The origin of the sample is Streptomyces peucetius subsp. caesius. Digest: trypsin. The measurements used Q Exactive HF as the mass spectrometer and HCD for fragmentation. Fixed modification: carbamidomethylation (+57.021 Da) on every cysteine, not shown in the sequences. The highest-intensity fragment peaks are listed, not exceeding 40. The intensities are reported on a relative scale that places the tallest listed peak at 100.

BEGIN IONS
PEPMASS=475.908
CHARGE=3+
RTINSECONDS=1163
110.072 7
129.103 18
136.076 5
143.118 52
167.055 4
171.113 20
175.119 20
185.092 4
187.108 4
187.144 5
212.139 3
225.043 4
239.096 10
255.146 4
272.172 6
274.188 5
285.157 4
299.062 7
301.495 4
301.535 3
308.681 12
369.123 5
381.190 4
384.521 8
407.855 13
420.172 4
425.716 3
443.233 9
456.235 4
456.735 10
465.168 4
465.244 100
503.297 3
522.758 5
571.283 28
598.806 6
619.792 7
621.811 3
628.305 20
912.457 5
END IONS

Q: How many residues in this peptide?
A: The peptide is 13 residues long.

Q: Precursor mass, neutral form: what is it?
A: 1424.702 Da, calculated as (m/z − 1.00728) × 3.

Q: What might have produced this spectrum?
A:
  AVNPDPTDRSTPR: 0.99

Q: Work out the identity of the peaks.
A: {"y8++": 465.244, "a2": 143.118, "y10++": 571.283, "y1": 175.119, "b2": 171.113, "y11++": 628.305, "y5++": 308.681, "y8-NH3++": 456.735, "y11-NH3++": 619.792, "y2": 272.172, "y9++": 522.758, "y8-NH3": 912.457, "y8-H2O++": 456.235, "y2-NH3": 255.146, "y10+++": 381.190, "b3": 285.157}